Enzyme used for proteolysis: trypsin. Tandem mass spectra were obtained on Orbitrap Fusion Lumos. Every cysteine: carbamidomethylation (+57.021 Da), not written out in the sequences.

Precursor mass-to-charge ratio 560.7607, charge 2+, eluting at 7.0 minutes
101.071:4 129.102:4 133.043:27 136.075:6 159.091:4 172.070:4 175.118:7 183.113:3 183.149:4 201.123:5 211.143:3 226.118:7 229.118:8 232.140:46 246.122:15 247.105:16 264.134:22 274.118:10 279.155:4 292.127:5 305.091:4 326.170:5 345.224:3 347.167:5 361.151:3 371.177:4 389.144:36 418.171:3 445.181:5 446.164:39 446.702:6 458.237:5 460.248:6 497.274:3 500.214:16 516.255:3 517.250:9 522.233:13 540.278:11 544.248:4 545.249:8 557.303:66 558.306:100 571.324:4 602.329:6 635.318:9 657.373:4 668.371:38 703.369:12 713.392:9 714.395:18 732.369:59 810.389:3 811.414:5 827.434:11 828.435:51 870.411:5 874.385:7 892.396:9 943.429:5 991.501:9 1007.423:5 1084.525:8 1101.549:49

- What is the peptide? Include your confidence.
  LDCPLAM(ox)ER
Probability correct: 0.99

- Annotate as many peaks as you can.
  133.043: imm C(cam), 175.118: y1+, 201.123: a2+, 229.118: b2+, 361.151: a3+, 389.144: b3+, 446.702: y7++, 458.237: y4-CH4SO+, 522.233: y4+, 635.318: y5+, 668.371: y6-CH4SO+, 732.369: y6+, 874.385: y7-H2O+, 892.396: y7+, 943.429: y8-CH4SO+, 1007.423: y8+

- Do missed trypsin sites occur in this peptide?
  No missed sites.

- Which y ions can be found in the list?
  y1, y4, y5, y6, y7 and y8.

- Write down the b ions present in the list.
  b2 and b3.

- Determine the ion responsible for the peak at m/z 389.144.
  Peak m/z 389.144 -> b3+: the first 3 residues (LDC), charge 1+.